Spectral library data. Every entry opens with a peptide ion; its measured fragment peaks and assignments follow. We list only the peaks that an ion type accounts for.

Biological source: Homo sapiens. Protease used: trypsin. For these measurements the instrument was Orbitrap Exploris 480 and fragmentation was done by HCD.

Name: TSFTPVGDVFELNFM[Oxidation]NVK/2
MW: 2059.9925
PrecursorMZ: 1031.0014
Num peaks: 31
120.081 248 immonium F
147.113 75 y1
169.134 126 internal PV-CO
189.087 111 b2
197.129 91 internal PV
221.129 61 internal FT-CO
249.123 113 internal FT
298.176 56 internal TPV
318.145 347 b3-H2O
336.155 187 b3
360.225 60 y3
369.177 184 internal PVGD
419.193 134 b4-H2O
437.203 377 b4
468.245 147 internal PVGDV
507.259 89 y4
615.314 152 b6-H2O
633.325 60 b6
654.328 84 y5
768.371 195 y6
780.906 142 y14-CH4SO++
787.363 50 b8-H2O
805.372 62 b8
812.905 999 y14++
831.429 88 y15-CH4SO++
863.429 302 y15++
881.455 224 y7
1010.499 148 y8
1022.000 80 prec-H2O++
1093.566 84 y9-CH4SO
1157.566 456 y9
Match probability: 0.99

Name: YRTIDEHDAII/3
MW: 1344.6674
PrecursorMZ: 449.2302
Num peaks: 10
132.102 442 y1
136.076 102 immonium Y
453.174 74 internal EHDA
458.220 108 b7++
515.733 999 b8++
542.247 63 b9-H2O++
551.252 908 b9++
607.794 94 b10++
649.331 163 b5
778.375 140 b6
Match probability: 0.99